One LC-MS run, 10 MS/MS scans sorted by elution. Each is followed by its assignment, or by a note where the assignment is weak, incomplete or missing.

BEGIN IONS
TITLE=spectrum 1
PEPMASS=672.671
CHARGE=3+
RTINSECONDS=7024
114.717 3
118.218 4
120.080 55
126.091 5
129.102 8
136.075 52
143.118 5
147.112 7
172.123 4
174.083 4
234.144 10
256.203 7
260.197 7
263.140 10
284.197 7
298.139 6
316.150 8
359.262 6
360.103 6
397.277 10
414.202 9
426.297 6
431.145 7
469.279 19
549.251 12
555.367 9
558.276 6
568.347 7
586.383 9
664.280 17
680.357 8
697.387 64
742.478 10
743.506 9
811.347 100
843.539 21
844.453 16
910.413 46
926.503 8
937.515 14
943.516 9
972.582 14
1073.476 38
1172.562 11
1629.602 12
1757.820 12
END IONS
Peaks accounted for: y1 +K (147.112), y2 +S (234.144), y5 +DEA (549.251), y6 +D (664.280), y7 +F (811.347), y8 +V (910.413), y9 +Y (1073.476), b2 +K(ac)I (284.197), b3 +I (397.277), b5 +GN (568.347), b6 +E (697.387), b7 +F (844.453), b8 +V (943.516), y1-H2O (129.102), b6-NH3 (680.357), b8-NH3 (926.503), a1 (143.118), a2 (256.203), VY internal (263.140), DDE internal (360.103), Imm-F (120.080), Imm-K(ac)-NH3 (126.091), Imm-Y (136.075)
Top hit: K(ac)IIGNEFVYVFDDEASK
Match probability: 0.80
Close rivals: (ac)-KIIGNEFVYVFDDEASK [0.10]
These differ only in where the modification sits.
Precursor neutral mass: 2014.991 Da

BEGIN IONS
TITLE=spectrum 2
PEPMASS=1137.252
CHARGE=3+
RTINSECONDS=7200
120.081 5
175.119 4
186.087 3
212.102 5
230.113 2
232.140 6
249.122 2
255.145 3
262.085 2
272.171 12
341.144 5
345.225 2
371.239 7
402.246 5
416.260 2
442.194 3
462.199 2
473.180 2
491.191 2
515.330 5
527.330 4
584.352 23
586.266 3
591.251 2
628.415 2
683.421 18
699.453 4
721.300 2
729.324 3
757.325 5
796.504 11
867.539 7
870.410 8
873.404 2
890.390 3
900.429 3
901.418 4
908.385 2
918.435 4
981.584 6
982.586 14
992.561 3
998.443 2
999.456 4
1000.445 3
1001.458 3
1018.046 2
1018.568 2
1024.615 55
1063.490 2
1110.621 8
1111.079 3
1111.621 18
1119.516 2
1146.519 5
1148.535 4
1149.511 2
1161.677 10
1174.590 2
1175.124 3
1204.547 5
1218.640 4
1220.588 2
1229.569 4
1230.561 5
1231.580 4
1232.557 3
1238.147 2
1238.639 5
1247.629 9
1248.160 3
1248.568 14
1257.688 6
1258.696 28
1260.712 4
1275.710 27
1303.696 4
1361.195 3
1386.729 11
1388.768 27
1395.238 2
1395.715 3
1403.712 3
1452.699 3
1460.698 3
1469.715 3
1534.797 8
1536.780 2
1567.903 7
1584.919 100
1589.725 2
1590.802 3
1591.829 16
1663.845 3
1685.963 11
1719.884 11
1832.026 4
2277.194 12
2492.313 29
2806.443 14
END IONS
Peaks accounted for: y1 +R (175.119), y2 +G (232.140), y3 +I (345.225), y4 +G (402.246), y5 +L (515.330), y6 +I (628.415), y7 +A (699.453), y10 +PEV (1024.615), y11 +H (1161.677), y12 +N (1275.710), y15 +PVI (1584.919), y16 +T (1685.963), y18++ +W(ox)F (1018.046), y21 +GGQ (2277.194), y24 +GSA (2492.313), y27 +SNI (2806.443), y27++ (1403.712), y30++ +C(cam)TI (1590.802), b3 +GAT (230.113), b5 +C(cam)T (491.191), b9 (918.435), y12-H2O (1257.688), y12-NH3 (1258.696), y15-NH3 (1567.903), y24-NH3++ (1238.147), y27-NH3++ (1395.238), b3-H2O (212.102), b5-H2O (473.180), b6-H2O (586.266), b9-H2O (900.429), b9-NH3 (901.418), b14-H2O (1229.569), b14-NH3 (1230.561), GQ internal (186.087), FT internal (249.122), TC(cam) internal (262.085), C(cam)TIS internal (462.199), Imm-F (120.081), y24-NH3++ 13C (1238.639)
Top hit: GATC(cam)TISNIGSAGGQW(ox)FTPVINHPEVAILGIGR
Match probability: 0.70
Precursor neutral mass: 3408.734 Da

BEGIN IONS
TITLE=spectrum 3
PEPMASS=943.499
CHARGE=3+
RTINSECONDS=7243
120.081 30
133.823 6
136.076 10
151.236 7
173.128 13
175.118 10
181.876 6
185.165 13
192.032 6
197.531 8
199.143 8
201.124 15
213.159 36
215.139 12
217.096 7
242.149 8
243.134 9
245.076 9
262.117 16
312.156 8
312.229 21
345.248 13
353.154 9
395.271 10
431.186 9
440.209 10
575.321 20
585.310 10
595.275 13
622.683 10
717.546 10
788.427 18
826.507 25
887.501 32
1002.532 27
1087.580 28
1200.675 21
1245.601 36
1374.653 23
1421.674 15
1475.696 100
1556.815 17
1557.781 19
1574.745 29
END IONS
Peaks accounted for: y2 +KK(but) (345.248), y2++ (173.128), y7 (826.507), y9 +TC(cam) (1087.580), y10 +I (1200.675), y14 (1556.815), b2 +EL (243.134), y1-H2O (199.143), b5-H2O (585.310), a2 (215.139), IGA internal (242.149), Imm-F (120.081)
Top hit: ELFNVIQADEIGADIITC(cam)PADVVKK(but)
Match probability: 0.25
Close rivals: ELFNVIQADEIGADIITC(cam)PADVVK(but)K [0.15]
These differ only in where the modification sits.
Precursor neutral mass: 2827.475 Da

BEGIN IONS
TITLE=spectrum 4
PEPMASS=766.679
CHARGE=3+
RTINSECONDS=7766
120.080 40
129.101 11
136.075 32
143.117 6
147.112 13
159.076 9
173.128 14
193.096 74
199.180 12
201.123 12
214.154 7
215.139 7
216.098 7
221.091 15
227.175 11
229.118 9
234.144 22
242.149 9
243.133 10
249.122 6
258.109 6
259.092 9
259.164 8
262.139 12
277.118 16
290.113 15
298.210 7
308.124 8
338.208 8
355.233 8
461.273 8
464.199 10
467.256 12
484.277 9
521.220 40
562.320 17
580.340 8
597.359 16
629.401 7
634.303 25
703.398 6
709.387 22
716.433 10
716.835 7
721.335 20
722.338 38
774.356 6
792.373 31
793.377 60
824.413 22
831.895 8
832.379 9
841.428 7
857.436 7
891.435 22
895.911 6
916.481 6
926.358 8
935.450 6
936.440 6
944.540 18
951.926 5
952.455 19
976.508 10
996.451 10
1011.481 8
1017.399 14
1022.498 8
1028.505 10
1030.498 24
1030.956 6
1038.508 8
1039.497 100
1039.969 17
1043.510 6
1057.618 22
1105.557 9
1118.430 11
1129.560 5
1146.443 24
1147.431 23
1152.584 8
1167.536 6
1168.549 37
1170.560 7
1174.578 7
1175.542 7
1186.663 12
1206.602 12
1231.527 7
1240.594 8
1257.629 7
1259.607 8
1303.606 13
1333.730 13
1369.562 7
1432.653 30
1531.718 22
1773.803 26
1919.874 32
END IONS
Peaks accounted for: y1 +K (147.112), y2 +S (234.144), y4 +NI (461.273), y5 +T (562.320), y6 +F (709.387), y7 +D (824.413), y8 +Q (952.455), y9 +S (1039.497), y10 +L (1152.584), y11 +E(na) (1303.606), y12 +E (1432.653), y12++ (716.835), y13 +V (1531.718), y14++ +M (831.895), y15++ +Q (895.911), y16 +E (1919.874), b2 +GY (221.091), b3 +S (308.124), b10 (1146.443), y1-H2O (129.101), y8-NH3 (935.450), y15-NH3 (1773.803), y16-NH3++ (951.926), y18-NH3++ (1030.956), b3-H2O (290.113), a2 (193.096), SA internal (159.076), LS-CO internal (173.128), LS internal (201.123), SQ internal (216.098), VE internal (229.118), FT internal (249.122), EQ internal (258.109), Imm-F (120.080), Imm-Y (136.075)
Top hit: GYSAEQMVEELSQDFTNISK with a sodium ion in place of a proton (+21.982 Da) (unlocalised)
Match probability: 0.90
Precursor neutral mass: 2297.015 Da

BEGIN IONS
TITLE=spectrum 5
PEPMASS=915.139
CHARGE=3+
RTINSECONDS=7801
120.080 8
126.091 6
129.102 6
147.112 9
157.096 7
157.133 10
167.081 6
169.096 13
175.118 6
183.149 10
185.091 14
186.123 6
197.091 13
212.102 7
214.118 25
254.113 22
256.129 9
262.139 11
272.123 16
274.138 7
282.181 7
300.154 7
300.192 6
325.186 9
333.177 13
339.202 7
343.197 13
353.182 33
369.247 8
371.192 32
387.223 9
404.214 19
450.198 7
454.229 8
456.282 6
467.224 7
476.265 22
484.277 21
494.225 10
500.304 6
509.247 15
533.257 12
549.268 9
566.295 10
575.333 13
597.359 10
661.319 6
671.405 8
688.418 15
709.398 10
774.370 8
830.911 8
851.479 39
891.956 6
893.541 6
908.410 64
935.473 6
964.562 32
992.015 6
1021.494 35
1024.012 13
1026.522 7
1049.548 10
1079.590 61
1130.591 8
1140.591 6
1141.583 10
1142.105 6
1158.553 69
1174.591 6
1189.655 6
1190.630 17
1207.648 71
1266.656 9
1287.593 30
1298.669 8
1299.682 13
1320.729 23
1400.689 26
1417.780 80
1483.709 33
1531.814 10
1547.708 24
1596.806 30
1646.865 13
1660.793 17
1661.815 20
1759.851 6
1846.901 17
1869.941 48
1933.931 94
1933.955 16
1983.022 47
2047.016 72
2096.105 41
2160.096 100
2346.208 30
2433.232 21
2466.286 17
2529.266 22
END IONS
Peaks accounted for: y1 +K (147.112), y2 +D (262.139), y3 +A (333.177), y4 +A (404.214), y5 +E (533.257), y6 +Q (661.319), y8 +GW(kyn) (908.410), y9 +L (1021.494), y10 +H (1158.553), y11 +E (1287.593), y12 +L (1400.689), y13 +M(ox) (1547.708), y13++ (774.370), y14 +L (1660.793), y14++ (830.911), y15 +V (1759.851), y16 +S (1846.901), y17 +S (1933.931), y18 +L (2047.016), y18++ (1024.012), y19 +I (2160.096), y21 +SV (2346.208), y22 +S (2433.232), b2 +VN (214.118), y1-H2O (129.102), y13-CH4SO (1483.709), y14-CH4SO (1596.806), y17-CH4SO (1869.941), y18-CH4SO (1983.022), y18-CH4SO++ (992.015), y19-CH4SO (2096.105), y23-CH4SO (2466.286), b2-NH3 (197.091), b5-H2O (467.224), b6-H2O (566.295), a2 (186.123), PSS-H2O internal (254.113), SSV-H2O internal (256.129), PSS internal (272.123), SSV internal (274.138), SVI-H2O internal (282.181), SVI internal (300.192), PSSV internal (371.192), SSVI internal (387.223), PSSVI internal (484.277), PSSVIL internal (597.359)
Top hit: VNPSSVILSSVLM(ox)LEHLGW(kyn)QEAADK
Match probability: 0.90
Modifications: oxidation on M13 and oxidation to kynurenine on W19; Explained intensity: 58%; Precursor neutral mass: 2742.395 Da

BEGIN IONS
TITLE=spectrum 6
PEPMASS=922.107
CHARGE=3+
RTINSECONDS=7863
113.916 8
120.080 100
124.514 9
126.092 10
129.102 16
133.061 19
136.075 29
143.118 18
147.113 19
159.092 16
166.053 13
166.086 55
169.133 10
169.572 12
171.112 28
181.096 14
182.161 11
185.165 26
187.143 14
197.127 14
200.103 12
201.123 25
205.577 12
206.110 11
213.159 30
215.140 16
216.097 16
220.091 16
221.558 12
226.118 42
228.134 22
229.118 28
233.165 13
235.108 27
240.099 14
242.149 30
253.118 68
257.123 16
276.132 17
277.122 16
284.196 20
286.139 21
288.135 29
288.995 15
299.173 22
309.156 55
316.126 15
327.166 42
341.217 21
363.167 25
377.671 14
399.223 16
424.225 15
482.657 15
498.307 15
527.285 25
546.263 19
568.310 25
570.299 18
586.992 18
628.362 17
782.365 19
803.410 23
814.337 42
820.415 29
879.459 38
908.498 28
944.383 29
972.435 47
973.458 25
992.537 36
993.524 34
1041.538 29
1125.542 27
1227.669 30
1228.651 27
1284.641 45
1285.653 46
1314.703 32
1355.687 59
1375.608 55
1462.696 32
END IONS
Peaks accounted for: y1 +F (166.086), y2 +S (253.118), y7 (820.415), b2 +GL (171.112), b3 +L (284.196), b4 +D (399.223), b5 +Q (527.285), b12 (1375.608), y2-H2O (235.108), y3-H2O (363.167), a2 (143.118), PQT-H2O internal (309.156), PQT internal (327.166), QLV internal (341.217), PQTLQ internal (568.310), Imm-F (120.080)
Top hit: GLLDQESNDFQQLVNDQPQTLQSF
Match probability: 0.90
Modifications: none; Explained intensity: 29%; Precursor neutral mass: 2763.299 Da

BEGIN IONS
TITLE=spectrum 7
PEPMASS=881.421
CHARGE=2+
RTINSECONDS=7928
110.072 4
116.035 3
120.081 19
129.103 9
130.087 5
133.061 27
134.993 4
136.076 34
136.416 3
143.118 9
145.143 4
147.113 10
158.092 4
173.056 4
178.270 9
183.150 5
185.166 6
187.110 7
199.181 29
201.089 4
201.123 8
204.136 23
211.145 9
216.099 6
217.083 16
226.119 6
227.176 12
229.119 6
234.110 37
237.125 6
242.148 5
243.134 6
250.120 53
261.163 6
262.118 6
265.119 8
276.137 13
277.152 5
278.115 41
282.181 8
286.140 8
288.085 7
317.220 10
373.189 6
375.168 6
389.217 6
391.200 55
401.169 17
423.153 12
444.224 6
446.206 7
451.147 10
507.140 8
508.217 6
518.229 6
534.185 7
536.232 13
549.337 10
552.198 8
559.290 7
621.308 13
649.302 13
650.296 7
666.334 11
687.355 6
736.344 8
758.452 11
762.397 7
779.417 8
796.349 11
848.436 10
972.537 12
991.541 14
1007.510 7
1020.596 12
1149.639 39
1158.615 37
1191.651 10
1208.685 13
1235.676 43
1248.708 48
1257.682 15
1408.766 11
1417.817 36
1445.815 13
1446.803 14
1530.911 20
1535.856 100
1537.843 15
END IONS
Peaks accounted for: y1 +N (133.061), y2 +T (234.110), b2 +NY (278.115), b3 +I (391.200), b6 +FGA (666.334), b7 +L (779.417), y1-NH3 (116.035), y2-H2O (216.099), y2-NH3 (217.083), b3-H2O (373.189), b6-NH3 (649.302), b7-NH3 (762.397), b8-H2O (848.436), a2 (250.120), FGA internal (276.137), LGD internal (286.140), GDD internal (288.085), LGDD internal (401.169), GDDY internal (451.147), Imm-F (120.081), Imm-Y (136.076)
Top hit: NYIFGALSVLGDDYTN
Match probability: 0.90
Modifications: none; Explained intensity: 32%; Precursor neutral mass: 1760.827 Da

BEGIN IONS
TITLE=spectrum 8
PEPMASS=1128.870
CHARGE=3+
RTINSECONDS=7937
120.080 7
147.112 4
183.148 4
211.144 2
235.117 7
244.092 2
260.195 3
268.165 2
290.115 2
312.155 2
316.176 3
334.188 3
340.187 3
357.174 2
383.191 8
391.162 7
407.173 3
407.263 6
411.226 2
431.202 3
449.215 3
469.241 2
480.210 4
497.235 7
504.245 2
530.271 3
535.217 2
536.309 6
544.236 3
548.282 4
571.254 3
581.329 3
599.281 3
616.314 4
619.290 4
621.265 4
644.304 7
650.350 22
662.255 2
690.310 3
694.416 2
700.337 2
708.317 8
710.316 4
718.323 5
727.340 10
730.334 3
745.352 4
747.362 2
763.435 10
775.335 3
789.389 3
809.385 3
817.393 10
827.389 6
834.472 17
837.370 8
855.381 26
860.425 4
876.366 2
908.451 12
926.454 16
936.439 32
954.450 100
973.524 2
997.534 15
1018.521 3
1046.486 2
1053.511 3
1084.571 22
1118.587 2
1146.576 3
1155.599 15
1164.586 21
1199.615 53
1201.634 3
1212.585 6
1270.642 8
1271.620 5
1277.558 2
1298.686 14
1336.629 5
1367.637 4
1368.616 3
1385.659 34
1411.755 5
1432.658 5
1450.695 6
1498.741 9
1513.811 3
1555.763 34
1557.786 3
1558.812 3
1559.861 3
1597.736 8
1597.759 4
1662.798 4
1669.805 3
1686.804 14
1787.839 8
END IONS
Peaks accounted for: y1 +K (147.112), y2 +I (260.195), y3 +F (407.263), y4 +E (536.309), y5 +N (650.350), y6 +I (763.435), y7 +A (834.472), y8 +Y (997.534), y9 +S (1084.571), y10 +A (1155.599), y11 +D (1270.642), y12 +D (1385.659), y13 +I (1498.741), y14 +G (1555.763), y15 +M (1686.804), y16 +T (1787.839), b2 +HP (235.117), b3 +V (334.188), b4 +D (449.215), b5 +V (548.282), b6 +C(cam) (708.317), b7 +F (855.381), b8 +V (954.450), b10 +PI (1164.586), b12 +GD (1336.629), b13 +N (1450.695), b14 +F (1597.736), y12-H2O (1367.637), y12-NH3 (1368.616), b3-H2O (316.176), b4-H2O (431.202), b5-H2O (530.271), b6-H2O (690.310), b7-H2O (837.370), b8-H2O (936.439), b10-H2O (1146.576), b13-H2O (1432.658), a7 (827.389), a8 (926.454), PI-CO internal (183.148), PI internal (211.144), NE internal (244.092), PIG internal (268.165), TMG internal (290.115), PVD internal (312.155), INE internal (357.174), PIGD internal (383.191), NEF internal (391.162), VC(cam)F internal (407.173), PVDV internal (411.226), PIGDN internal (497.235), INEF internal (504.245), PVDVC(cam) internal (571.254), PIGDNF internal (644.304), PVDVC(cam)F internal (718.323), Imm-F (120.080)
Top hit: HPVDVC(cam)FVPIGDNFTMGIDDASYAINEFIK
Match probability: 0.99
Modifications: carbamidomethylation on C6; Explained intensity: 72%; Precursor neutral mass: 3383.588 Da

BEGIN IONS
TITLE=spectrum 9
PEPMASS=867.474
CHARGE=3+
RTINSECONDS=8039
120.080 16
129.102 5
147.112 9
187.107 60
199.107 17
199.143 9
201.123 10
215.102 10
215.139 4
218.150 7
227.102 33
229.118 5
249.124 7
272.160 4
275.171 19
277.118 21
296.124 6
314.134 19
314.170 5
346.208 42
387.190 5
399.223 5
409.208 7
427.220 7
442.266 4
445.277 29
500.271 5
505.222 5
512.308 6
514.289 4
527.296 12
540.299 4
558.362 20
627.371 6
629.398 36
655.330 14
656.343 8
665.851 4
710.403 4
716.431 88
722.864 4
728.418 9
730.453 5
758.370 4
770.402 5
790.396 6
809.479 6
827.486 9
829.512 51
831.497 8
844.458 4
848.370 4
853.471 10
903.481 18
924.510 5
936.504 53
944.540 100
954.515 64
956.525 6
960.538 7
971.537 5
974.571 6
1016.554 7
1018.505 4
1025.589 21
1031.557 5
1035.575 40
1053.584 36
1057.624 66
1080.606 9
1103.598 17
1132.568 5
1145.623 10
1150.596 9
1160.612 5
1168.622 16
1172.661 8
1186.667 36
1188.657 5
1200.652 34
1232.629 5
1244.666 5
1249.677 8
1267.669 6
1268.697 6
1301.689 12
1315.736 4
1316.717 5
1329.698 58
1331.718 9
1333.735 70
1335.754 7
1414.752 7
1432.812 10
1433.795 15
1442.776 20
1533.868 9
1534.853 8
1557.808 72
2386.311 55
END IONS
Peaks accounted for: y1 +K (147.112), y2 +A (218.150), y3 +G (275.171), y4 +A (346.208), y5 +V (445.277), y6 +L (558.362), y7 +A (629.398), y8 +S (716.431), y9 +L (829.512), y10 +D (944.540), y11 +L (1057.624), y12 +E (1186.667), y13 +F (1333.735), y14 +V (1432.812), y20++ (1080.606), y22 +PE (2386.311), b2 +DV (215.102), b11 (1267.669), b12 +F (1414.752), y1-H2O (129.102), y2-NH3 (201.123), y13-H2O (1315.736), y13-NH3 (1316.717), y18-H2O++ (971.537), b10-H2O (1150.596), b11-H2O (1249.677), a2 (187.107), PE-CO internal (199.107), PE internal (227.102), LD internal (229.118), FE-CO internal (249.124), LSA internal (272.160), FE internal (277.118), PES-H2O internal (296.124), PES internal (314.134), DK(but) internal (314.170), DLSA internal (387.190), PESL internal (427.220), DK(but)TV internal (514.289), PESLL internal (540.299), PESLLD internal (655.330), Imm-F (120.080)
Top hit: DVPESLLDK(but)TVFELDLSALVAGAK
Match probability: 0.40
Close rivals: DVPESLLDK(but)TVFEIDLSALVAGAK [0.40]
The I/L forms fit the peaks equally well.
Precursor neutral mass: 2599.400 Da

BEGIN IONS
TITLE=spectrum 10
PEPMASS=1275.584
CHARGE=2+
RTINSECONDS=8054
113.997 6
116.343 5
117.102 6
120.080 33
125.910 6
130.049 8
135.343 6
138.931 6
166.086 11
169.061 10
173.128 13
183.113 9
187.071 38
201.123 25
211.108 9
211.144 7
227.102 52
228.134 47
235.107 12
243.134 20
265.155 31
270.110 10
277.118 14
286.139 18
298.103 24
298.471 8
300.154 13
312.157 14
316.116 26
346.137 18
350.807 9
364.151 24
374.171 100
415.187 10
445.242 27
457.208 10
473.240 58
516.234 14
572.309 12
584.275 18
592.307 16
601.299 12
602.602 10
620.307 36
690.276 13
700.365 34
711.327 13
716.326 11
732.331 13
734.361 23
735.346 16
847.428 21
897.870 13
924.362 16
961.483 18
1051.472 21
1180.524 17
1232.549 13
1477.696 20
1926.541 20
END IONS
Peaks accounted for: y1 +F (166.086), y2 +V (265.155), b2 +VQ (228.134), b5 +PEF (601.299), b6 +V (700.365), b7 +F (847.428), b8 +N (961.483), b2-NH3 (211.108), b5-NH3 (584.275), GEV internal (286.139), EGE-H2O internal (298.103), LEG internal (300.154), EGE internal (316.116), ESF-H2O internal (346.137), ESF internal (364.151), PEF internal (374.171), PEFV internal (473.240), PEFVF internal (620.307), Imm-F (120.080)
Top hit: VQPEFVFNTTDESFESLEGEVF
Match probability: 0.90
Modifications: none; Explained intensity: 48%; Precursor neutral mass: 2549.153 Da

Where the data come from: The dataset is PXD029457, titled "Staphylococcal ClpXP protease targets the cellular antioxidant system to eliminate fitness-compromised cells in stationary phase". This one is from Staphylococcus aureus. Enzyme used for proteolysis: trypsin. The peptides were measured on Orbitrap Fusion Lumos.